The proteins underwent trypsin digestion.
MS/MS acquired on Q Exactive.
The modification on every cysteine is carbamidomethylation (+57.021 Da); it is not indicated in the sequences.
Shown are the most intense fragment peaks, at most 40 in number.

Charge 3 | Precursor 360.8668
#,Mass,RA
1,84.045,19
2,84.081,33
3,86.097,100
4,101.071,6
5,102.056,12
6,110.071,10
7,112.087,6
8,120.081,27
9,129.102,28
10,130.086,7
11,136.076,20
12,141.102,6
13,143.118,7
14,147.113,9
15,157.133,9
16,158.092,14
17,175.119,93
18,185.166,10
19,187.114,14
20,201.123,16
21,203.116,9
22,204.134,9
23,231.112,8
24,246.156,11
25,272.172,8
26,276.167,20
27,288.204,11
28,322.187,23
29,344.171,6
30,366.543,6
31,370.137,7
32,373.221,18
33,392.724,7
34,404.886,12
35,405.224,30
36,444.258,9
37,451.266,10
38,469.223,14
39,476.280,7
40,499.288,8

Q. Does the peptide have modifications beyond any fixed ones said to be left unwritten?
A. Yes, namely oxidation on M6.

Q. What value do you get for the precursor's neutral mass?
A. Subtract 1.00728 from the m/z and multiply the result by 3: 1079.579 Da.

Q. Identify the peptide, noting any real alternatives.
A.
* KLQELM(+15.99)FR - 99%

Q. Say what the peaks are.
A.
* 86.097 = immonium L/I
* 175.119 = y1
* 84.081 = immonium K-NH3
* 405.224 = y3-CH4SO
* 120.081 = immonium F
* 322.187 = y2
* 84.045 = immonium E-H2O
* 469.223 = y3
* 158.092 = y1-NH3
* 102.056 = immonium E
* 499.288 = b4
* 101.071 = immonium Q
* 112.087 = immonium R-NH3

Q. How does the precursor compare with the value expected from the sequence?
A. -1.1 ppm, based on a calculated m/z of 360.8672.

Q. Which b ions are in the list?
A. b4.